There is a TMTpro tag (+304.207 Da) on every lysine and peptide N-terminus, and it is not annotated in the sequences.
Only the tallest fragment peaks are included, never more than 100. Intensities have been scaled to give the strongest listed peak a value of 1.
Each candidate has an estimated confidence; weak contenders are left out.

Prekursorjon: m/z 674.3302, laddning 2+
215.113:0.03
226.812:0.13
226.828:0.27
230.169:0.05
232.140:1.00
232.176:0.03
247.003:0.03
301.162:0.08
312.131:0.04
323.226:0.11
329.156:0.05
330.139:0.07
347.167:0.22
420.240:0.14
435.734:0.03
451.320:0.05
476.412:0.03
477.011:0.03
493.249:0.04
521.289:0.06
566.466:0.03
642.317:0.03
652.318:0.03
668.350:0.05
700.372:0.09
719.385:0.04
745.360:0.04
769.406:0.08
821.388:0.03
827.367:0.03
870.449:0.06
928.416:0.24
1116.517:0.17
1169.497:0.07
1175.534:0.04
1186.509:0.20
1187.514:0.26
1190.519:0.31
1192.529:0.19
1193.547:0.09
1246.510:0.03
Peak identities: y2+ at 232.140, y3+ at 347.167, y7+ at 827.367, y8+ at 928.416, b1+ at 420.240, b2+ at 521.289, b3+ at 668.350, b4+ at 769.406, b5+ at 870.449, b7+ at 1116.517, y2-NH3+ at 215.113, y3-H2O+ at 329.156, y3-NH3+ at 330.139
ID: DTFTTMN[Deamidated]GR
Confidence: near certain
Theoretical neutral mass: 1346.6461 Da
Error: -0.2 ppm
Cleavages seen: 7 of 8
Observed mass: 1346.646 Da
Order not shown by the fragments: G8-R9

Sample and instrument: Enzyme used for proteolysis: trypsin. Spectra were acquired on Orbitrap Fusion Lumos.